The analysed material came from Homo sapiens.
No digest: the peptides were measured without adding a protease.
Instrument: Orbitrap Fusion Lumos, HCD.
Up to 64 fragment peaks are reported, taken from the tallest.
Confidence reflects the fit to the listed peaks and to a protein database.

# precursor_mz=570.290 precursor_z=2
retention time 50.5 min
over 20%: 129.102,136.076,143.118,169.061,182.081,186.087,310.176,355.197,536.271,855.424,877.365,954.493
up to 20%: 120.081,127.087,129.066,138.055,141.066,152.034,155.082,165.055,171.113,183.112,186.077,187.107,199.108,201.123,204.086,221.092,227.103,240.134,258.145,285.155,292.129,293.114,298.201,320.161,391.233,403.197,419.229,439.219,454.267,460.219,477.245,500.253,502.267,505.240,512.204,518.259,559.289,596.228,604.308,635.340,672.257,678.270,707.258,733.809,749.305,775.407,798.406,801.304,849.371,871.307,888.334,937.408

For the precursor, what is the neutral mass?
Taking the proton mass 1.00728 off the m/z and then multiplying by 2 gives 1138.565 Da.

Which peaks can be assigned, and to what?
y1 = 182.081; y2 = 310.176; y3 = 439.219; y4 = 536.271; y5 = 635.340; y6 = 798.406; y7 = 855.424; y8 = 954.493; b2 = 186.087; b3 = 285.155; b5 = 505.240; b6 = 604.308; y4-H2O = 518.259; b2-NH3 = 169.061; a5 = 477.245; int PE-CO = 199.108; int GY = 221.092; int PE = 227.103; int EK-H2O = 240.134; int EK = 258.145; int VGY = 320.161; int PEK = 355.197; int VGYV = 419.229; int VPEK = 454.267; imm(Y) = 136.076

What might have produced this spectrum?
GQVGYVPEKY
Conf.: firm
Could also be: none in contention